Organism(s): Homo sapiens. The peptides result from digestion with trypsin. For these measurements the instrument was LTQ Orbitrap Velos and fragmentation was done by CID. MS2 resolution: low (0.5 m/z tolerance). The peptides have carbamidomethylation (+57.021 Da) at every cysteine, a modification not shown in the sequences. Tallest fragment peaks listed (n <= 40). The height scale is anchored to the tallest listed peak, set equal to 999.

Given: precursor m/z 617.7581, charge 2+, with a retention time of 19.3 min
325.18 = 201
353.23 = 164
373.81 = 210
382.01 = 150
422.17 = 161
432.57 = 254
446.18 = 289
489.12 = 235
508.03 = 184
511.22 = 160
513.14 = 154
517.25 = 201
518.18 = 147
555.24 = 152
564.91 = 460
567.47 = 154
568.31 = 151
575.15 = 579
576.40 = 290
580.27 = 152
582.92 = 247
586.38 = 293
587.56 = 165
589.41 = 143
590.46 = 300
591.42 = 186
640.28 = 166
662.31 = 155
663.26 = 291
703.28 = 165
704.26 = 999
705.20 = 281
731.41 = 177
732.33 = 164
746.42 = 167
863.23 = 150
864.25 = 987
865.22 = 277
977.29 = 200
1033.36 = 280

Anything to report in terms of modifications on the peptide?
Yes, this peptide has oxidation on M9 and a heavy SILAC label on R10.

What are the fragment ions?
- 704.26: y5+
- 864.25: y6+
- 575.15: y4+
- 446.18: y3+
- 705.20: y5+ M+1
- 1033.36: b9-NH3+
- 865.22: y6+ M+1
- 432.57: y6++
- 489.12: y7++
- 977.29: y7+
- 513.14: b5-H2O+

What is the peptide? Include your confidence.
EGALCEENM(ox)R(+10), probability 0.99

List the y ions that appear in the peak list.
y3, y4, y5, y6 and y7.

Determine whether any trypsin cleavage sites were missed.
No.

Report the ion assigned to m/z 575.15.
m/z 575.15 is labelled y4+, which refers to the last 4 residues (ENMR), charge 1+.

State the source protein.
Elongation factor 2 (EEF2, P13639), residues 689 to 698.